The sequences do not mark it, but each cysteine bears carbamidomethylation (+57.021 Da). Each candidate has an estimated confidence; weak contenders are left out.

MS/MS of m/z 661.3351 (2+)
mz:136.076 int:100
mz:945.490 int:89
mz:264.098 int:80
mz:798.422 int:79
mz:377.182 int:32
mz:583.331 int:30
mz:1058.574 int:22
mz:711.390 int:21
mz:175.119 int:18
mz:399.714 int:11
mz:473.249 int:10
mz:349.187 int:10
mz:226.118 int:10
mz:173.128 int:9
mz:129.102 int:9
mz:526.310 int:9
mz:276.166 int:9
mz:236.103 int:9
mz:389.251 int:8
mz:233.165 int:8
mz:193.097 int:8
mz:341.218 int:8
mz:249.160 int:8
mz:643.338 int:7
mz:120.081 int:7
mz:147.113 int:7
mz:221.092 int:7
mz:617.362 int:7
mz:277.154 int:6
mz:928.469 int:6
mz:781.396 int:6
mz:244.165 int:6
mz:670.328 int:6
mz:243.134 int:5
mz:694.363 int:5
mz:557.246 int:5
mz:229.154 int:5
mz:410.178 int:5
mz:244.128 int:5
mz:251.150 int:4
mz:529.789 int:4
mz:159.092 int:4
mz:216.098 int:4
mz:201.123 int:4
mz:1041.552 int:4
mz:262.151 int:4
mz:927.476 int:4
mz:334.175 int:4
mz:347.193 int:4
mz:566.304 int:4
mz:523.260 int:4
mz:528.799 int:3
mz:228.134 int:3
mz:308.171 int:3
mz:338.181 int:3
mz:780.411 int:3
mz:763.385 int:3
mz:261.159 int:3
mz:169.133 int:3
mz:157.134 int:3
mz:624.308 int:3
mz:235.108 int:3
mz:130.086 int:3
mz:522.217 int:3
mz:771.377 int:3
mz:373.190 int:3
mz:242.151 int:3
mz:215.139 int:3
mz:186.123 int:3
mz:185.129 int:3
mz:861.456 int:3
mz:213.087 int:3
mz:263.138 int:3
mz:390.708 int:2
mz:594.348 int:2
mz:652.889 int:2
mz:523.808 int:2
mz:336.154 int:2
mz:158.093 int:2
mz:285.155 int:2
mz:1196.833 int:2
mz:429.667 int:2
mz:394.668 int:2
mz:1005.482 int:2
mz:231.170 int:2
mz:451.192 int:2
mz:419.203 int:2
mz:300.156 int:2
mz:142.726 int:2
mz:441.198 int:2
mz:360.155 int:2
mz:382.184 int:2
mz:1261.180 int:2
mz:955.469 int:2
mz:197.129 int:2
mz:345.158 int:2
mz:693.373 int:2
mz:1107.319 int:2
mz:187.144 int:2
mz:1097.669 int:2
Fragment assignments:
| m/z | ion |
|---|---|
| 175.119 | y1 +R |
| 276.166 | y2 +T |
| 389.251 | y3 +L |
| 526.310 | y4 +H |
| 583.331 | y5 +G |
| 711.390 | y6 +Q |
| 798.422 | y7 +S |
| 399.714 | y7²⁺ |
| 945.490 | y8 +F |
| 473.249 | y8²⁺ |
| 1058.574 | y9 +L |
| 529.789 | y9²⁺ |
| 264.098 | b2 +[Carbamyl]-GY |
| 377.182 | b3 +L |
| 158.093 | y1-NH3 |
| 566.304 | y5-NH3 |
| 693.373 | y6-H2O |
| 694.363 | y6-NH3 |
| 347.193 | y6-H2O²⁺ |
| 780.411 | y7-H2O |
| 781.396 | y7-NH3 |
| 390.708 | y7-H2O²⁺ |
| 927.476 | y8-H2O |
| 928.469 | y8-NH3 |
| 1041.552 | y9-NH3 |
| 236.103 | a2 |
| 349.187 | a3 |
| 187.144 | internal LT-CO |
| 197.129 | internal LT-H2O |
| 215.139 | internal LT |
| 216.098 | internal SQ |
| 233.165 | internal LF-CO |
| 235.108 | internal FS |
| 249.160 | internal YL-CO |
| 251.150 | internal HL |
| 261.159 | internal LF |
| 277.154 | internal YL |
| 308.171 | internal GHL |
| 410.178 | internal SQGH |
| 120.081 | immonium F |
| 136.076 | immonium Y |
Best hit: [Carbamyl]-GYLFSQGHLTR [99%]
Mods: carbamylation on the N-terminus | Chemical formula: C59H88N18O17 | Calculated monoisotopic mass: 1320.6575 Da | Error: -1.4 ppm | Share of listed intensity explained: 75% | Bonds covered: 9 of 10 | Protein: Double-stranded RNA-specific adenosine deaminase (ADAR, P55265) | Protein positions: 1068-1078 | Order not shown by the fragments: G1-Y2

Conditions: The sample was taken from Homo sapiens. The experiment used HCD for fragmentation.